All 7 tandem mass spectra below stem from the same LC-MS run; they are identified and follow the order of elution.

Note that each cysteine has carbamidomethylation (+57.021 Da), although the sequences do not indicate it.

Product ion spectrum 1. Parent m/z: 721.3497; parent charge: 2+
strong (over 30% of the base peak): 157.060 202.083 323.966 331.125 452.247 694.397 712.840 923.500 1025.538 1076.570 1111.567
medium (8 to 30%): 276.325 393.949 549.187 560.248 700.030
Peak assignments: 694.397: y5 | 923.500: y7 | 1111.567: y9 | 202.083: b2 | 331.125: b3 | 712.840: parent-NH3^2
Putative peptide: SNESTTQQQYKK (90%)
Error: +0.3 ppm | Share of listed intensity explained: 47% | Backbone bonds with an ion: 4 of 11

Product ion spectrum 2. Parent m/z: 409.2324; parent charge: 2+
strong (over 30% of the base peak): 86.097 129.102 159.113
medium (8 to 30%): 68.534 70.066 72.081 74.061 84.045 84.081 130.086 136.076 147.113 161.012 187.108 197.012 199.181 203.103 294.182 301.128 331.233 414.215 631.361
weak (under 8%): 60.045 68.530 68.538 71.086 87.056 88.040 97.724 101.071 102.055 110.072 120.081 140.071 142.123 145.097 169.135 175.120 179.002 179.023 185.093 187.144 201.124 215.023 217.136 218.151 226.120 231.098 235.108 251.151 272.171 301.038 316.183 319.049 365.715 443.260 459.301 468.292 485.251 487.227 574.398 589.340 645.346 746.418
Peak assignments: 147.113: y1 | 218.151: y2 | 331.233: y3 | 468.292: y4 | 631.361: y5 | 316.183: y5^2 | 365.715: y6^2 | 187.108: b2 | 487.227: b4 | 129.102: y1-H2O | 130.086: y1-NH3 | 201.124: y2-NH3 | 60.045: a1 | 159.113: a2 | 251.151: internal HL | 301.128: internal YH | 414.215: internal YHL | 485.251: internal YHLA | 72.081: imm. V | 84.081: imm. K-NH3 | 86.097: imm. L/I | 110.072: imm. H | 136.076: imm. Y
Putative peptide: SVYHLAK (99%)
Error: +1.0 ppm | Share of listed intensity explained: 62% | Backbone bonds with an ion: 6 of 6

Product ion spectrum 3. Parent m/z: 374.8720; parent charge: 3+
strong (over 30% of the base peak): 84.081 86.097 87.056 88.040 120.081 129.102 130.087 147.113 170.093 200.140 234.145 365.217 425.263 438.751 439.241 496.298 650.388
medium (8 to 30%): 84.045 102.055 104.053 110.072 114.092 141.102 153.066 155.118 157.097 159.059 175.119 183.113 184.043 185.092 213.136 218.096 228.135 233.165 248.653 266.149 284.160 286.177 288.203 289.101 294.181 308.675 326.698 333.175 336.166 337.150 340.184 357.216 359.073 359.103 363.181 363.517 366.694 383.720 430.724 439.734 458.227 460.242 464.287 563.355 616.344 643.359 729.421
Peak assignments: 175.119: y1 | 288.203: y2 | 425.263: y3 | 213.136: y3^2 | 496.298: y4 | 248.653: y4^2 | 326.698: y6^2 | 383.720: y7^2 | 228.135: b2 | 439.241: y8-H2O^2 | 87.056: a1 | 200.140: a2 | 84.045: imm. E-H2O | 86.097: imm. L/I | 102.055: imm. E | 110.072: imm. H
Putative peptide: NIENGVAHIR (99%)
Error: +0.0 ppm | Share of listed intensity explained: 30% | Backbone bonds with an ion: 7 of 9

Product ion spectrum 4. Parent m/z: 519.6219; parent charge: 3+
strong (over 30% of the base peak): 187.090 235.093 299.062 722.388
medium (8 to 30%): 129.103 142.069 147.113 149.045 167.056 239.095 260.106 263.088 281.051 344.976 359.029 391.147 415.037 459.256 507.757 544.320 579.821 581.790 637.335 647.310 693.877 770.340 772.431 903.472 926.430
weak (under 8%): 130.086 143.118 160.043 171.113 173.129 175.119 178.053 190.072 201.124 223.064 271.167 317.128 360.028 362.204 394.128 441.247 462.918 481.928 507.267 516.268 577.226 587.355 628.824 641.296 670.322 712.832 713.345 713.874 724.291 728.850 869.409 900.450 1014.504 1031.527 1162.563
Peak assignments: 175.119: y1 | 544.320: y4 | 579.821: y9^2 | 637.335: y10^2 | 693.877: y11^2 | 462.918: y11^3 | 722.388: y12^2 | 481.928: y12^3 | 171.113: b2 | 628.824: y10-NH3^2 | 713.874: y12-NH3^2 | 441.247: b8-NH3^2 | 143.118: a2
Putative peptide: LGIDTRKNDQQIR (99%)
Error: +0.5 ppm | Share of listed intensity explained: 22% | Backbone bonds with an ion: 6 of 12
Likely co-fragmented peptide: MMMMQMGQKPSQK, 3+, precursor 519.24. Ions: 147.113: y1 | 263.088: b2 | 362.204: y3 | 394.128: b3 | 459.256: y4 | 587.355: y5 | 772.431: y7 | 903.472: y8 | 1031.527: y9

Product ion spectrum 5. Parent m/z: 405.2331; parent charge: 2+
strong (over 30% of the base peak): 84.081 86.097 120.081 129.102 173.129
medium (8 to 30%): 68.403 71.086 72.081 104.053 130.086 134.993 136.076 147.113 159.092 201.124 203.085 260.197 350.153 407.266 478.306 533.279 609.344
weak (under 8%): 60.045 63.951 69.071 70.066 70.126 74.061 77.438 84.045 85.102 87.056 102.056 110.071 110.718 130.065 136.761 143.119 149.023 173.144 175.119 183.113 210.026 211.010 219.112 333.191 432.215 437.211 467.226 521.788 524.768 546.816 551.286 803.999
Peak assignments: 147.113: y1 | 260.197: y2 | 407.266: y3 | 478.306: y4 | 609.344: y5 | 201.124: b2 | 129.102: y1-H2O | 130.086: y1-NH3 | 183.113: b2-H2O | 60.045: a1 | 173.129: a2 | 203.085: internal MA | 219.112: internal AF | 350.153: internal MAF | 84.081: imm. K-NH3 | 86.097: imm. L/I | 104.053: imm. M | 120.081: imm. F
Putative peptide: SLMAFLK (99%)
Error: -0.1 ppm | Share of listed intensity explained: 67% | Backbone bonds with an ion: 5 of 6

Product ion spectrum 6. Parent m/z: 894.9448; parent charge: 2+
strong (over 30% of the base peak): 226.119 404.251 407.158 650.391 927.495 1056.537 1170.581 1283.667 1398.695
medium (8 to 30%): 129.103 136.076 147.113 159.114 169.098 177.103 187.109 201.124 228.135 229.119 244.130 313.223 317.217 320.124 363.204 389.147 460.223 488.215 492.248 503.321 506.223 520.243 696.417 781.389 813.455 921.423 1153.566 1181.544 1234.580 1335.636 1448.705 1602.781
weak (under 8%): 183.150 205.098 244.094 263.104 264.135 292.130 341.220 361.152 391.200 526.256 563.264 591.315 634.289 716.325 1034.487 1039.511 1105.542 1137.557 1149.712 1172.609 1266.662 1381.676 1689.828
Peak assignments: 147.113: y1 | 317.217: y3 | 404.251: y4 | 503.321: y5 | 650.391: y6 | 813.455: y7 | 927.495: y8 | 1056.537: y9 | 1170.581: y10 | 1283.667: y11 | 1398.695: y12 | 1602.781: y14 | 1689.828: y15 | 187.109: b2 | 244.130: b3 | 391.200: b4 | 506.223: b5 | 129.103: y1-H2O | 1039.511: y9-NH3 | 1153.566: y10-NH3 | 1381.676: y12-NH3 | 169.098: b2-H2O | 226.119: b3-H2O | 488.215: b5-H2O | 716.325: b7-NH3 | 159.114: a2 | 363.204: a4 | 177.103: internal GF-CO | 201.124: internal DL-CO | 205.098: internal GF | 229.119: internal DL | 244.094: internal NE | 263.104: internal FD | 292.130: internal SGF | 320.124: internal GFD | 389.147: internal ENY-H2O | 407.158: internal ENY | 136.076: imm. Y
Putative peptide: VSGFDLNENYFVSGLK (99%)
Error: +1.1 ppm | Share of listed intensity explained: 80% | Backbone bonds with an ion: 14 of 15
Likely co-fragmented peptide: GLGLLTEAIKDDQMER, 2+, precursor 894.96. Ions: 228.135: b3 | 341.220: b4 | 563.264: y4 | 1105.542: y9 | 1234.580: y10 | 1448.705: y12

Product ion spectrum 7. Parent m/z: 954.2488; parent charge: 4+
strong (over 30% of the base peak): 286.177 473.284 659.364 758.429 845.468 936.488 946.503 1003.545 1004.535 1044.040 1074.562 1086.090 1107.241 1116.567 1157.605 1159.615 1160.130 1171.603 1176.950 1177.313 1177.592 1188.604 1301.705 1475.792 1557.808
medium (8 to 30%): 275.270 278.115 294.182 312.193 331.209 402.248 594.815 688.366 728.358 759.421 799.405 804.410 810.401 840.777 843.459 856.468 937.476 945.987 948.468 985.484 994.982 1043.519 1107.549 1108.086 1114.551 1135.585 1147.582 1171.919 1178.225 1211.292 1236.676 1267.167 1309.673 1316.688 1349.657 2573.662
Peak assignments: 331.209: y3 | 402.248: y4 | 473.284: y5 | 659.364: y6 | 758.429: y7 | 845.468: y8 | 946.503: y9 | 1003.545: y10 | 1074.562: y11 | 1188.604: y12 | 594.815: y12^2 | 1301.705: y13 | 1557.808: y15 | 843.459: y16^2 | 936.488: y18^2 | 1043.519: y20^2 | 1157.605: y22^2 | 1176.950: y33^3 | 286.177: b3 | 1114.551: b31^3 | 1171.603: y12-NH3 | 985.484: y19-NH3^2 | 294.182: internal TPI-H2O | 312.193: internal TPI
Putative peptide: IATPIVACNEKGFVVEVDGEKQQLNAGTSVWAAGVR (90%)
Error: +3.7 ppm | Share of listed intensity explained: 46% | Backbone bonds with an ion: 17 of 35

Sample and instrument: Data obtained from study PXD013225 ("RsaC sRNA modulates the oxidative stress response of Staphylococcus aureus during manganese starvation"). This one is from Staphylococcus aureus. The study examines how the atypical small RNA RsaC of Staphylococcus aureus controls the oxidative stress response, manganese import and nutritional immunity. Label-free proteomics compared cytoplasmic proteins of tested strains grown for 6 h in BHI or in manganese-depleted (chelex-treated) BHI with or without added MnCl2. Cytoplasmic protein extracts from cells grown 6 h, trypsin digestion, label-free spectral count nanoLC-MS/MS (TripleTOF 5600 or Q Exactive), in triplicate. Experimental condition: material: cytoplasmic proteins; method: label-free nanoLC-MS/MS. The digestion used trypsin.